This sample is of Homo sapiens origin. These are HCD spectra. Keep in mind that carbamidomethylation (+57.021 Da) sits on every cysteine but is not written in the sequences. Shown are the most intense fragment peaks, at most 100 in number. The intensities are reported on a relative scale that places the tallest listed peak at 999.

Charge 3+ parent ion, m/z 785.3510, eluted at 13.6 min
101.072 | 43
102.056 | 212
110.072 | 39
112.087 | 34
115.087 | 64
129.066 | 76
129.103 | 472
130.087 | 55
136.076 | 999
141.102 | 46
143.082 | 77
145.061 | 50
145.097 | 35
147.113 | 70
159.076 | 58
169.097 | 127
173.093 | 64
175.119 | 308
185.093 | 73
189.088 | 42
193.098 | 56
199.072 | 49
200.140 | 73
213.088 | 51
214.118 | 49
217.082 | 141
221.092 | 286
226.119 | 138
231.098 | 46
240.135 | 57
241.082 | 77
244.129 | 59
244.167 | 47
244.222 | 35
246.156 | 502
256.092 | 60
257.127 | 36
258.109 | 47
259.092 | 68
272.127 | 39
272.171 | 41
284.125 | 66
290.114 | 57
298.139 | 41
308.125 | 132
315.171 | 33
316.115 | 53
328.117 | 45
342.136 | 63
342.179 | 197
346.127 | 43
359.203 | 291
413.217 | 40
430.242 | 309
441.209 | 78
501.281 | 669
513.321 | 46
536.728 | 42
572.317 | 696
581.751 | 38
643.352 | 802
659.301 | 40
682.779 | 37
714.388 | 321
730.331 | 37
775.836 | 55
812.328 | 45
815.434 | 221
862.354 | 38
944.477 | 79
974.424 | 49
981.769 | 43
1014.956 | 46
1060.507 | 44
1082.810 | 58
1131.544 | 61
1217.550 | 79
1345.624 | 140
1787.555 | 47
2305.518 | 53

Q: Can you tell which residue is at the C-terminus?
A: Arginine, symbol R.

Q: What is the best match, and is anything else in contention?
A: YGSEEDEAKGAGSEETAAAAAPSR
Conf.: 99%

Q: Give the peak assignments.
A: 101.072 [internal-GA-CO], 102.056 [E immonium], 112.087 [R-NH3 immonium], 115.087 [internal-AA-CO], 129.066 [internal-GA], 136.076 [Y immonium], 141.102 [internal-AP-CO], 143.082 [internal-AA], 145.061 [internal-GS], 145.097 [internal-TA-CO], 169.097 [internal-AP], 173.093 [internal-TA], 175.119 [y1+], 185.093 [internal-PS], 189.088 [internal-SE-CO], 193.098 [a2+], 199.072 [internal-SE-H2O], 200.140 [internal-AK], 213.088 [internal-ET-H2O], 214.118 [internal-AAA], 217.082 [internal-SE], 221.092 [b2+], 226.119 [internal-TAA-H2O], 231.098 [internal-ET], 240.135 [internal-AAP], 241.082 [internal-EE-H2O], 244.129 [internal-TAA], 259.092 [internal-EE], 290.114 [b3-H2O+], 308.125 [b3+], 316.115 [internal-DEA], 342.179 [y3-NH3+], 346.127 [internal-SEE], 359.203 [y3+], 413.217 [y4-NH3+], 430.242 [y4+], 501.281 [y5+], 572.317 [y6+], 643.352 [y7+], 714.388 [y8+], 812.328 [b16-NH3++], 815.434 [y9+], 944.477 [y10+], 1014.956 [y21-H2O++], 1345.624 [y15+]